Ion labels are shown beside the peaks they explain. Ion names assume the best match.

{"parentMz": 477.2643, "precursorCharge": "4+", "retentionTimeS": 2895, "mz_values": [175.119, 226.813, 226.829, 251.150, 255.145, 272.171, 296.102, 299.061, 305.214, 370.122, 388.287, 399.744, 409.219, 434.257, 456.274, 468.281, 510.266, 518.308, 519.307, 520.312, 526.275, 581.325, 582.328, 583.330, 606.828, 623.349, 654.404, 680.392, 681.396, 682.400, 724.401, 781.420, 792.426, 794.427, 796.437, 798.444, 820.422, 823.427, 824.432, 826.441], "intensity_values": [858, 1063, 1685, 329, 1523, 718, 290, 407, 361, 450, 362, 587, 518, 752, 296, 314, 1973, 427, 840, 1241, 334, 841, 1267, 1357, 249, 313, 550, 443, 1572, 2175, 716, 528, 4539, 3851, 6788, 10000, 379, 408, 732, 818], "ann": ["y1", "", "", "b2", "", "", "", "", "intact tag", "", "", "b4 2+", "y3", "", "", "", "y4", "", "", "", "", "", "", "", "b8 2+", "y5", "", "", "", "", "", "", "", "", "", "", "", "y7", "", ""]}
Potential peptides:
#1 IHDK(tmtpro)PSTEAITSFR	0.90
PTMs: a TMTpro tag on K4
Formula: C78[13C]7H137N21[15N]2O26
Mass error: +0.0 ppm
Explained intensity: 11%
Cleavages seen: 8 of 13

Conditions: Proteolysis: trypsin. Acquired on Orbitrap Fusion Lumos.